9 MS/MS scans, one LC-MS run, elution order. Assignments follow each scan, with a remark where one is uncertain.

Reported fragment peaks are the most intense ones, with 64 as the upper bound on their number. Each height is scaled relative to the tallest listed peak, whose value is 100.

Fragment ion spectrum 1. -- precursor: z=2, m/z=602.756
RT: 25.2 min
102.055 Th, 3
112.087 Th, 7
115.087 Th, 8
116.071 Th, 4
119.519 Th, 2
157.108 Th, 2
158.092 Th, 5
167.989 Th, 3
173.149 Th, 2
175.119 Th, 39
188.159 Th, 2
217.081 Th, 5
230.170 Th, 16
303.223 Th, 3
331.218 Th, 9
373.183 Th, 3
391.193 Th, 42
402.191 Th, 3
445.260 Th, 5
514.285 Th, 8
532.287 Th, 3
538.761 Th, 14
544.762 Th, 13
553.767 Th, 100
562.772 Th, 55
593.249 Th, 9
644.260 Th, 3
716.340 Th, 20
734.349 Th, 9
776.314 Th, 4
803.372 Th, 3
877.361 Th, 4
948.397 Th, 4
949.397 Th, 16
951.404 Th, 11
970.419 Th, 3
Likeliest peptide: [TMT6plex]-TNS[Phospho]SDSER
Confidence: 85%
Lower-ranked matches: [TMT6plex]-TNSS[Phospho]DSER (confidence 10%)
Ion assignments (first sequence):
* 102.055 = immonium E
* 112.087 = immonium R-NH3
* 157.108 = y1-H2O
* 158.092 = y1-NH3
* 175.119 = y1
* 217.081 = SE internal
* 230.170 = whole tag
* 303.223 = a1
* 331.218 = b1
* 373.183 = y3-H2O
* 391.193 = y3
* 445.260 = b2
* 514.285 = b3-H3PO4
* 553.767 = precursor-H3PO4++
* 593.249 = y5
* 716.340 = b5-H3PO4
* 776.314 = y7-H3PO4
* 803.372 = b6-H3PO4

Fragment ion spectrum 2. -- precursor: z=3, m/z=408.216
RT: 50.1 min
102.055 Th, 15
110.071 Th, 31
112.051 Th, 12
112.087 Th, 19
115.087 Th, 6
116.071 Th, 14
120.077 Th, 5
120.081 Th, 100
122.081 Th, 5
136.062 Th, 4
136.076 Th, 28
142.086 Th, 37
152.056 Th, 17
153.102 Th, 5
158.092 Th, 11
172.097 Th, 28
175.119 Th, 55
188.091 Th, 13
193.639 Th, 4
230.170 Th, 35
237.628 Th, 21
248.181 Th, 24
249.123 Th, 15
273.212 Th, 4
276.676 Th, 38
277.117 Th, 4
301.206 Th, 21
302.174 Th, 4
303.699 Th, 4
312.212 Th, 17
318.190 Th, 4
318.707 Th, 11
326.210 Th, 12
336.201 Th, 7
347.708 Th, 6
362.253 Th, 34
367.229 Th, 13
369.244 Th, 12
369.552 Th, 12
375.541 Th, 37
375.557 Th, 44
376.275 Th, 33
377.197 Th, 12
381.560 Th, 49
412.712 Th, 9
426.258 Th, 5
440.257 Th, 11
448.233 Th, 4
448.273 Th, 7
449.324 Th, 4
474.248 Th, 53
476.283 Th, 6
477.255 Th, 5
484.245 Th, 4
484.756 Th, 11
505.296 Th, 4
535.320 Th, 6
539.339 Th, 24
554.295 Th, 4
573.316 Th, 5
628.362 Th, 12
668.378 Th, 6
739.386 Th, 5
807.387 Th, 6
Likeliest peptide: [TMT6plex]-RPS[Phospho]VPMAR
Confidence: 99%
Ion assignments:
* 112.087 = immonium R-NH3
* 158.092 = y1-NH3
* 175.119 = y1
* 193.639 = b1++
* 230.170 = whole tag
* 237.628 = y4++
* 276.676 = b3-H3PO4++
* 326.210 = b4-H3PO4++
* 375.557 = precursor-H3PO4+++
* 377.197 = y3
* 440.257 = b6-H3PO4++
* 474.248 = y4
* 573.316 = y5
* 739.386 = y7-H3PO4

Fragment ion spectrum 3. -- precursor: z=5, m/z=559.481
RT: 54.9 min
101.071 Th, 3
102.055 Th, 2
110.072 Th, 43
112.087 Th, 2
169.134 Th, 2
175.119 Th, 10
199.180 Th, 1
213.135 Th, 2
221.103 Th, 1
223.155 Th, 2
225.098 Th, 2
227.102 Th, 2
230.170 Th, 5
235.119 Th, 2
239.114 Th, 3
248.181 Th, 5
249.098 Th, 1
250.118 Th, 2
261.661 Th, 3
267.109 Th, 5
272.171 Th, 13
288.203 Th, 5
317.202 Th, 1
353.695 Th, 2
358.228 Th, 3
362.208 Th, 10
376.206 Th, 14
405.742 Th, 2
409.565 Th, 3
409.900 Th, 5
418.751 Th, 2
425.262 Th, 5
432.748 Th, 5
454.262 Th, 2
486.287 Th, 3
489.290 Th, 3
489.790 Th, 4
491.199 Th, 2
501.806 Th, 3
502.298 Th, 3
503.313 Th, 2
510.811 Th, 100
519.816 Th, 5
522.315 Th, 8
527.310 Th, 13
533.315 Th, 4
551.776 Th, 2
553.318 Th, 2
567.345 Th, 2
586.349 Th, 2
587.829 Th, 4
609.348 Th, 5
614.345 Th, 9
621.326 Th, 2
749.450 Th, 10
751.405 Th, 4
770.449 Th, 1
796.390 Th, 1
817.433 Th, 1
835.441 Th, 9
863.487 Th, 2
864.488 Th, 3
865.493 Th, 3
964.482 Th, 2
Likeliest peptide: [TMT6plex]-QQQHLLQS[Phospho]PVSHHEPESPHLR
Confidence: 90%
Lower-ranked matches: [TMT6plex]-QQQHLLQSPVS[Phospho]HHEPESPHLR (confidence 5%)
Ion assignments (first sequence):
* 101.071 = immonium Q
* 102.055 = immonium E
* 110.072 = immonium H
* 112.087 = immonium R-NH3
* 175.119 = y1
* 213.135 = y3++
* 230.170 = whole tag
* 261.661 = y4++
* 288.203 = y2
* 358.228 = b1
* 376.206 = b4++
* 425.262 = y3
* 432.748 = b5++
* 486.287 = b2
* 489.290 = b6++
* 491.199 = SHHE internal
* 522.315 = y4
* 553.318 = b7++
* 586.349 = a3
* 587.829 = b8-H3PO4++
* 609.348 = y5
* 614.345 = b3
* 751.405 = b4
* 817.433 = y7-H2O
* 835.441 = y7
* 864.488 = b5
* 865.493 = b5 isotope
* 964.482 = y8

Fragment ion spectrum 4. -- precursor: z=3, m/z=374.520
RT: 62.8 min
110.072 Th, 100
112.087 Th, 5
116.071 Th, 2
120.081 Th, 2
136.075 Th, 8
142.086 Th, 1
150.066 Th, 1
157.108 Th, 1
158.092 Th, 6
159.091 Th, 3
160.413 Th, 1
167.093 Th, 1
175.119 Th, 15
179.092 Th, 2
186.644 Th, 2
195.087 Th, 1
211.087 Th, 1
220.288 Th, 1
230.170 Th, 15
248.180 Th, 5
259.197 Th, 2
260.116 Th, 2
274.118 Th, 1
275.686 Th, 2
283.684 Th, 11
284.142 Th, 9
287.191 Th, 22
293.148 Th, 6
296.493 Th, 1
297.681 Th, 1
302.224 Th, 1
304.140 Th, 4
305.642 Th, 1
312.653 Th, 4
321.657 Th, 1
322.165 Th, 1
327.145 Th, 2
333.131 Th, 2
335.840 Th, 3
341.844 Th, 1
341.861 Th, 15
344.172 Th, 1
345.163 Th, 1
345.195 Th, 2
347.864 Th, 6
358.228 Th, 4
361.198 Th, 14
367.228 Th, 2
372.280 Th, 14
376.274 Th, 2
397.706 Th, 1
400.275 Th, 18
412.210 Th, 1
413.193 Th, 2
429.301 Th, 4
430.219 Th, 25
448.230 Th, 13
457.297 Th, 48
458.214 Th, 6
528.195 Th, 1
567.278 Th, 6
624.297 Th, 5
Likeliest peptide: [TMT6plex]-GLGHS[Phospho]WR
Confidence: 99%
Ion assignments:
* 110.072 = immonium H
* 112.087 = immonium R-NH3
* 157.108 = y1-H2O
* 158.092 = y1-NH3
* 159.091 = immonium W
* 167.093 = GH-CO internal
* 175.119 = y1
* 195.087 = GH internal
* 230.170 = whole tag
* 259.197 = a1
* 284.142 = y4-H3PO4++
* 287.191 = b1
* 297.681 = b4++
* 312.653 = y5-H3PO4++
* 333.131 = y4++
* 341.861 = precursor-H3PO4+++
* 344.172 = y2-NH3
* 361.198 = y2
* 372.280 = a2
* 400.275 = b2
* 429.301 = a3
* 430.219 = y3-H3PO4
* 457.297 = b3
* 528.195 = y3
* 567.278 = y4-H3PO4
* 624.297 = y5-H3PO4

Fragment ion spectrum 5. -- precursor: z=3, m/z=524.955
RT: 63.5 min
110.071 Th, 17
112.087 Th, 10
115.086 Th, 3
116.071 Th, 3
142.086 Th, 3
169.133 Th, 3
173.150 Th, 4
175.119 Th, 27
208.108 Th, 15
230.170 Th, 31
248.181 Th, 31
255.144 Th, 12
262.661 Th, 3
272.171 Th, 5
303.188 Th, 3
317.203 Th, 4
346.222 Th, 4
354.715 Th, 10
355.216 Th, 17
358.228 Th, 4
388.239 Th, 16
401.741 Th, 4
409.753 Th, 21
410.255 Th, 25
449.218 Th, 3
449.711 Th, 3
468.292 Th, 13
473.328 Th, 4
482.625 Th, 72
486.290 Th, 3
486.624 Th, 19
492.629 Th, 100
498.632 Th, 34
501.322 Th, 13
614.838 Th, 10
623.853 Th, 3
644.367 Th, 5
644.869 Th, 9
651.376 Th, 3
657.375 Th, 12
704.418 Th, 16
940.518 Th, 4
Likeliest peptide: [TMT6plex]-SAISS[Phospho]PPRPVPR
Confidence: 80%
Lower-ranked matches: [TMT6plex]-SAIS[Phospho]SPPRPVPR (confidence 15%)
Ion assignments (first sequence):
* 112.087 = immonium R-NH3
* 175.119 = y1
* 230.170 = whole tag
* 255.144 = y2-NH3
* 272.171 = y2
* 317.203 = b1
* 388.239 = b2
* 409.753 = y7++
* 468.292 = y4
* 473.328 = a3
* 501.322 = b3
* 657.375 = b5-H3PO4
* 704.418 = y6-NH3

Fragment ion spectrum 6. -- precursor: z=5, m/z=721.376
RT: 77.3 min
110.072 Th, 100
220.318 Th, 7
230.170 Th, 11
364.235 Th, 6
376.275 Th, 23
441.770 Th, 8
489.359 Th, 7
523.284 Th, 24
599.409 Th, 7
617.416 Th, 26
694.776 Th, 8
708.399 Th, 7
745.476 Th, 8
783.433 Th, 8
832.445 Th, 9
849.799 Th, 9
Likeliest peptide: [TMT6plex]-SHS[Phospho]PTHTPTPETK[TMT6plex]PPTEDELHQQIK[TMT6plex]
Confidence: 55%
Lower-ranked matches: [TMT6plex]-S[Phospho]HSPTHTPTPETK[TMT6plex]PPTEDELHQQIK[TMT6plex] (confidence 15%); [TMT6plex]-SHSPTHT[Phospho]PTPETK[TMT6plex]PPTEDELHQQIK[TMT6plex] (confidence 10%); [TMT6plex]-SHSPTHTPT[Phospho]PETK[TMT6plex]PPTEDELHQQIK[TMT6plex] (confidence 5%)
Ion assignments (first sequence):
* 110.072 = immonium H
* 230.170 = whole tag
* 376.275 = y1
* 441.770 = y5++
* 489.359 = y2
* 523.284 = b3-H3PO4
* 599.409 = y3-H2O
* 617.416 = y3
* 745.476 = y4
* 783.433 = y16+++
* 832.445 = y12++

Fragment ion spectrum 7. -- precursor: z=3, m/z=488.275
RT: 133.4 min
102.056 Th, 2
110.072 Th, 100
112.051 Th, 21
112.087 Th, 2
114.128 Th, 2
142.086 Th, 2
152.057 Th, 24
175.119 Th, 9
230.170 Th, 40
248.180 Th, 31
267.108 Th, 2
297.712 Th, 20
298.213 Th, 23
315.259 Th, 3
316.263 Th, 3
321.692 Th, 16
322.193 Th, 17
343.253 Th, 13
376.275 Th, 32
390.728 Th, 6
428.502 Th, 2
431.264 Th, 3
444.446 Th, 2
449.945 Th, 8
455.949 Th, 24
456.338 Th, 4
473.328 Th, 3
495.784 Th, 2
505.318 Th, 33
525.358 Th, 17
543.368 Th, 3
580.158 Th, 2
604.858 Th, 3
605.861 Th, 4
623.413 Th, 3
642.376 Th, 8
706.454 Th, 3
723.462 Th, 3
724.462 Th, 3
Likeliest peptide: [TMT6plex]-LLS[Phospho]PTHEK[TMT6plex]
Confidence: 75%
Lower-ranked matches: [TMT6plex]-LLSPT[Phospho]HEK[TMT6plex] (confidence 20%)
Ion assignments (first sequence):
* 102.056 = immonium E
* 110.072 = immonium H
* 230.170 = whole tag
* 267.108 = HE internal
* 315.259 = a1
* 321.692 = y3++
* 343.253 = b1
* 376.275 = y1
* 456.338 = b2
* 505.318 = y2
* 525.358 = b3-H3PO4
* 642.376 = y3
* 723.462 = b5-H3PO4

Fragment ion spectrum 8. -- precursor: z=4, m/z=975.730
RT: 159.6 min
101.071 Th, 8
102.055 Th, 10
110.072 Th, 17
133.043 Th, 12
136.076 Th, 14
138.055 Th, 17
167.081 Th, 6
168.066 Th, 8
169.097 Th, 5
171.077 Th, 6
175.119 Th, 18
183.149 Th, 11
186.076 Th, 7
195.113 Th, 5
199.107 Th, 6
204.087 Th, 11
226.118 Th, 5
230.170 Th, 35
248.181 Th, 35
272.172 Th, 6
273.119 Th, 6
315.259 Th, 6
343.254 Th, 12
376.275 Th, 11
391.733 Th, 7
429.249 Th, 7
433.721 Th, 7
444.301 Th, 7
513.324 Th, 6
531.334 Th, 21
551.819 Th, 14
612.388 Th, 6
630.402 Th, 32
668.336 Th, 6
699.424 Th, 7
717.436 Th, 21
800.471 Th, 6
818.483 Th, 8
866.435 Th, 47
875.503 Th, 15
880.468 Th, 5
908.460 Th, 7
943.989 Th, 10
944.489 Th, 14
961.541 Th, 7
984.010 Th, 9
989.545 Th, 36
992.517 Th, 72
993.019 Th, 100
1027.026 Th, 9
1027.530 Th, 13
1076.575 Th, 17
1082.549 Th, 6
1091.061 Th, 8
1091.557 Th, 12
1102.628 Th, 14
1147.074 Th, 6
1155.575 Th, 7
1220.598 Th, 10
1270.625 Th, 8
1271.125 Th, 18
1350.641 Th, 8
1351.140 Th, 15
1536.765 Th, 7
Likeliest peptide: [TMT6plex]-ITSVSTGNLC[Carbamidomethyl]TEEQS[Phospho]PPPRPEAYPIPTQTYTR
Confidence: 90%
Ion assignments:
* 101.071 = immonium Q
* 102.055 = immonium E
* 133.043 = immonium C(cam)
* 136.076 = immonium Y
* 175.119 = y1
* 195.113 = PP internal
* 199.107 = PT internal
* 230.170 = whole tag
* 273.119 = TGN internal
* 315.259 = a1
* 343.254 = b1
* 433.721 = y7++
* 444.301 = b2
* 513.324 = b3-H2O
* 531.334 = b3
* 612.388 = b4-H2O
* 630.402 = b4
* 668.336 = y5
* 699.424 = b5-H2O
* 717.436 = b5
* 800.471 = b6-H2O
* 818.483 = b6
* 866.435 = y7
* 875.503 = b7
* 943.989 = y16++
* 944.489 = y16++ isotope
* 984.010 = y17-NH3++
* 989.545 = b8
* 992.517 = y17++
* 993.019 = y17++ isotope
* 1027.026 = y18-H3PO4++
* 1027.530 = y18-H3PO4++ isotope
* 1076.575 = y9
* 1091.061 = y19-H3PO4++
* 1091.557 = y19-H3PO4++ isotope
* 1102.628 = b9
* 1155.575 = y20-H3PO4++
* 1270.625 = y22-H3PO4++
* 1271.125 = y22-H3PO4++ isotope
* 1350.641 = y23-H3PO4++
* 1351.140 = y23-H3PO4++ isotope
* 1536.765 = y13

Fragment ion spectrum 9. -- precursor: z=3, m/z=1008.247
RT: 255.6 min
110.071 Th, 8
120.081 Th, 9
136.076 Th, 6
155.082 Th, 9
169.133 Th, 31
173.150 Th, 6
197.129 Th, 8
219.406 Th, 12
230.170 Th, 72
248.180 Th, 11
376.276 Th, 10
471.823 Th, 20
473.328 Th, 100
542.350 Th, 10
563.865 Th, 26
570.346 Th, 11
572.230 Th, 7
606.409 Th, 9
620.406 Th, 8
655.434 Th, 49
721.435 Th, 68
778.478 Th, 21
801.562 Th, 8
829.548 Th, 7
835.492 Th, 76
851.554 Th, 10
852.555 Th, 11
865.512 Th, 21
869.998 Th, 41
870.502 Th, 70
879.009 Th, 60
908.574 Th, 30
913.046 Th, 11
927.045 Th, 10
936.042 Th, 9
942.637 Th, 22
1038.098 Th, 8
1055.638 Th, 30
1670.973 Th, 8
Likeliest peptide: [TMT6plex]-IEK[TMT6plex]LPSISDLDSIFGPVLS[Phospho]PK[TMT6plex]
Confidence: 90%
Ion assignments:
* 120.081 = immonium F
* 155.082 = GP internal
* 169.133 = PV-CO internal
* 197.129 = PV internal
* 230.170 = whole tag
* 376.276 = y1
* 471.823 = b4++
* 473.328 = y2
* 542.350 = y3-H3PO4
* 563.865 = b6++
* 620.406 = b7++
* 655.434 = y4-H3PO4
* 721.435 = b9++
* 801.562 = a3
* 829.548 = b3
* 835.492 = b11++
* 851.554 = y6-H3PO4
* 852.555 = y6-H3PO4 isotope
* 869.998 = b12-H2O++
* 870.502 = b12-NH3++
* 879.009 = b12++
* 908.574 = y7-H3PO4
* 927.045 = b13-NH3++
* 942.637 = b4
* 1055.638 = y8-H3PO4

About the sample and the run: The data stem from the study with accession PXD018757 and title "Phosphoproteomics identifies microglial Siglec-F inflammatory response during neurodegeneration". The sample derives from Mus musculus. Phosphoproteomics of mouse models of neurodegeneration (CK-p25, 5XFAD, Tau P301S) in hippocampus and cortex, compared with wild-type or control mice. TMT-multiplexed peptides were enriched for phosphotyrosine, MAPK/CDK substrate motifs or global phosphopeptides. Experimental condition: method: TMT labelled, phosphopeptide enrichment, LC-MS/MS. Cleavage enzyme: trypsin. Note that fragmentation was by HCD.